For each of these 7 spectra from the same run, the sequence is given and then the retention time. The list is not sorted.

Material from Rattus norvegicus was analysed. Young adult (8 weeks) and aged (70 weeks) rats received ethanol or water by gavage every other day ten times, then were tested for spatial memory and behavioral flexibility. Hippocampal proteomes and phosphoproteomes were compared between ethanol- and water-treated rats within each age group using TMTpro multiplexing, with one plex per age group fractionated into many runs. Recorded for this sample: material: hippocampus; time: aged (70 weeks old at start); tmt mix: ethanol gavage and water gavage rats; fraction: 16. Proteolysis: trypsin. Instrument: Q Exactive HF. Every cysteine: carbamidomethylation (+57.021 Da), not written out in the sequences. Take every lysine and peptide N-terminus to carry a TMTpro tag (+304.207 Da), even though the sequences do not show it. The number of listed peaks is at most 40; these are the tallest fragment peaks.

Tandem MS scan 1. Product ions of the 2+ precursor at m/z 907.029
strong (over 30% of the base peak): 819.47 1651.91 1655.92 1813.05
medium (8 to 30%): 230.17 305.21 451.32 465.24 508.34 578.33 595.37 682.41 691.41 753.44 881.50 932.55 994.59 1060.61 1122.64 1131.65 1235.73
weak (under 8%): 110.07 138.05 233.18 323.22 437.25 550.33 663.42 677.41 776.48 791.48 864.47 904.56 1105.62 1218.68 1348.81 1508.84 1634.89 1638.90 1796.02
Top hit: CLLQIQASSGK (firm)
Peaks accounted for:
whole tag 305.21
a1 437.25
y1 451.32
b1 465.24
y2 508.34
a2 550.33
b2 578.33
y3 595.37
a3 663.42
y4 682.41
b3 691.41
y5 753.44
a4 791.48
b4 819.47
y6-NH3 864.47
y6 881.50
a5 904.56
b5 932.55
y7 994.59
b6 1060.61
y8-NH3 1105.62
y8 1122.64
b7 1131.65
b8 1218.68
y9 1235.73
y10 1348.81
precursor 1813.05
tR = 64.4 min

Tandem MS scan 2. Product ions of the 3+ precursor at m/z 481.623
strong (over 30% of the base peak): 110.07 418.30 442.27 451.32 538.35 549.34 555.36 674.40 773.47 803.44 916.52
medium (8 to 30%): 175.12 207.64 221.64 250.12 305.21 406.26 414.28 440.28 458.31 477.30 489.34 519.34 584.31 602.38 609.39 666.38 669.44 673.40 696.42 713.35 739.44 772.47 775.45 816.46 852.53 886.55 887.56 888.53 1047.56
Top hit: IMPTSASK (firm)
Peaks accounted for:
whole tag 305.21
b1 418.30
y1 451.32
y2 538.35
b2 549.34
y3 609.39
y4 696.42
b5-H2O 816.46
tR = 50.2 min

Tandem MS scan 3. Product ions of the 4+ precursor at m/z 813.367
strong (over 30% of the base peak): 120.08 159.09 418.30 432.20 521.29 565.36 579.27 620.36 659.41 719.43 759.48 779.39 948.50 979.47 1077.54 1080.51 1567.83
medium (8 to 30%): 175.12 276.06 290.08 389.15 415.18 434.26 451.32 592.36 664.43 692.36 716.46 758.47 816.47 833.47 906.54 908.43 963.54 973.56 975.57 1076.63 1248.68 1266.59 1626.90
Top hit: ESVVNDEMCDICEVWTAESLFPCR (firm)
Peaks accounted for:
imm F 120.08
imm W 159.09
y1 175.12
internal-CD 276.06
internal-CE 290.08
internal-CDI 389.15
y3-NH3 415.18
y3 432.20
b1 434.26
b2 521.29
y4 579.27
a3 592.36
b3 620.36
y5 692.36
b4 719.43
y6 779.39
b5 833.47
y7 908.43
b6 948.50
y8 979.47
b7 1077.54
y9 1080.51
y10 1266.59
tR = 100.1 min

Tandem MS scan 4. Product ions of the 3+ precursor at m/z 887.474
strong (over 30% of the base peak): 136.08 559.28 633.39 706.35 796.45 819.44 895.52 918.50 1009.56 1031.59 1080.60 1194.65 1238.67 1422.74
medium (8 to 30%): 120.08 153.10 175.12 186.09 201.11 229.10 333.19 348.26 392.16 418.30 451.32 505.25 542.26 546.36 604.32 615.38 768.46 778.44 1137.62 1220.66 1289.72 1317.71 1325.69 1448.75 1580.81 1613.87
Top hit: LQSYVNAGTPMYLVIFPEGTR (firm)
Peaks accounted for:
imm F 120.08
imm Y 136.08
y1 175.12
internal-NA 186.09
internal-PM-CO 201.11
internal-PM 229.10
y3 333.19
internal-PMY 392.16
b1 418.30
internal-PMYL 505.25
y5-NH3 542.26
b2 546.36
y5 559.28
internal-PMYLV 604.32
b3-H2O 615.38
b3 633.39
y6 706.35
a4 768.46
b4-H2O 778.44
b4 796.45
y7 819.44
b5 895.52
y8 918.50
b6 1009.56
y9 1031.59
b7 1080.60
b8 1137.62
y10 1194.65
b9-H2O 1220.66
b9 1238.67
b10-H2O 1317.71
y11 1325.69
y12 1422.74
b11-H2O 1448.75
y14 1580.81
tR = 99.3 min

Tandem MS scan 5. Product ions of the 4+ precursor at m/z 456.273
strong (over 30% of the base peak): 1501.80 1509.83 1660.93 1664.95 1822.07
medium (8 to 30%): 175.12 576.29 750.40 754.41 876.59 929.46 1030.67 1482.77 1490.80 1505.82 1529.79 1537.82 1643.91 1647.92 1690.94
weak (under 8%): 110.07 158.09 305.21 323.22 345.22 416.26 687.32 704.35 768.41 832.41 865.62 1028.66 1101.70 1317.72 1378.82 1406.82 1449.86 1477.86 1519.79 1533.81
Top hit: RKPGAQCALGR (firm)
Peaks accounted for:
y1-NH3 158.09
y1 175.12
whole tag 305.21
y3 345.22
y4 416.26
y5 576.29
y6-NH3 687.32
y6 704.35
y8 832.41
a2 865.62
b2-NH3 876.59
y9 929.46
b4-NH3 1030.67
b5-NH3 1101.70
a7 1378.82
b7 1406.82
a8 1449.86
b8 1477.86
precursor 1822.07
tR = 25.5 min

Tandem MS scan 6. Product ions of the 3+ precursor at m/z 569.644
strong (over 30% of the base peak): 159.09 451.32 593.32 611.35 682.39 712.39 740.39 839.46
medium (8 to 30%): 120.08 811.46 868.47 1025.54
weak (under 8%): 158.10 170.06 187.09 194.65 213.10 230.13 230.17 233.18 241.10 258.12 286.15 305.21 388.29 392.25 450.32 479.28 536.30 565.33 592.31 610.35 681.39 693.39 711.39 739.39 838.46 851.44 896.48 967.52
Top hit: SSGGFVWACK (firm)
Peaks accounted for:
imm F 120.08
imm W 159.09
internal-WA-CO 230.13
internal-WA 258.12
internal-VW 286.15
whole tag 305.21
b1 392.25
y1 451.32
b2 479.28
b3 536.30
a4 565.33
b4 593.32
y2 611.35
y3 682.39
a5 712.39
b5 740.39
a6 811.46
b6 839.46
y4-NH3 851.44
y4 868.47
b7 1025.54
tR = 64.6 min

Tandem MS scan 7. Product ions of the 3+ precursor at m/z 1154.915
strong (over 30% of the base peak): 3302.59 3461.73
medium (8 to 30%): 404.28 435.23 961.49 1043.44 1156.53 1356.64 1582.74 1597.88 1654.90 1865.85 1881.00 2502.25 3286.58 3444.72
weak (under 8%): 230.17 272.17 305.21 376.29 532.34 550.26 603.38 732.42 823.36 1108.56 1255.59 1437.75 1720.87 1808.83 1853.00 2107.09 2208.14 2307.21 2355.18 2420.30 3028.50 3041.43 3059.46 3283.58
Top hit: VQAENDFGKGPEPETVIGYSGEDYPR (firm)
Peaks accounted for:
y2 272.17
whole tag 305.21
a1 376.29
b1 404.28
y3 435.23
b2 532.34
y4 550.26
b3 603.38
b4 732.42
y7 823.36
b6 961.49
y9 1043.44
b7 1108.56
y10 1156.53
y11 1255.59
y12 1356.64
y14 1582.74
b9 1597.88
b10 1654.90
y16 1808.83
a12 1853.00
y17 1865.85
b12 1881.00
b14 2107.09
b15 2208.14
b16 2307.21
y19 2355.18
b17 2420.30
y20 2502.25
b23 3028.50
y25-H2O 3041.43
y25 3059.46
tR = 68.2 min